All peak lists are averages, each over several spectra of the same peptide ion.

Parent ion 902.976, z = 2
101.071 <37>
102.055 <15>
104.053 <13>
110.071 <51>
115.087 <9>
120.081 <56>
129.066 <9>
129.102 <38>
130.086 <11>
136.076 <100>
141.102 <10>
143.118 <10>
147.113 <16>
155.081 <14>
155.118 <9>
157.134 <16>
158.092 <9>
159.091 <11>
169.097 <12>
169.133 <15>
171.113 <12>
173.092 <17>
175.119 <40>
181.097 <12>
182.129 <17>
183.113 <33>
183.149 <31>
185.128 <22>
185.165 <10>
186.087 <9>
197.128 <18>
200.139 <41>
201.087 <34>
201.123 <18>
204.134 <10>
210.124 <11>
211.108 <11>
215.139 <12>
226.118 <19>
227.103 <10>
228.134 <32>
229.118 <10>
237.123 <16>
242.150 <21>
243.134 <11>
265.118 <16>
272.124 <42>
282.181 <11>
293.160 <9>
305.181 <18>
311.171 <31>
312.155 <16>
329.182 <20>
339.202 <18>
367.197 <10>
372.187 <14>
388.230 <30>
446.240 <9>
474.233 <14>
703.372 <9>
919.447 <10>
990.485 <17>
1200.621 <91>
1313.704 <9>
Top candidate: QVTYLPIASEVTDVNR, 99%
Calculated mass: 1803.9367 Da | Bonds covered: 9 of 15 | From protein: Periplasmic oligopeptide-binding protein OppA (oppA, P23843) | Residues whose order the peaks leave open: Q1-V2, P6-I7, S9-E10, V11-D13, V14-N15
Interpreted peaks: 136.076: imm Y, 1200.621: y11, 200.139: a2, 175.119: y1, 101.071: a1, 228.134: b2, 311.171: b3-H2O, 388.230: y3, 329.182: b3, 990.485: y9, 312.155: b3-NH3, 102.055: imm E, 474.233: b4-H2O, 211.108: b2-NH3, 210.124: b2-H2O, 282.181: PIA internal, 919.447: y8, 158.092: y1-NH3, 703.372: y6, 1313.704: y12

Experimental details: The specimen is from Escherichia coli. The method of fragmentation was HCD.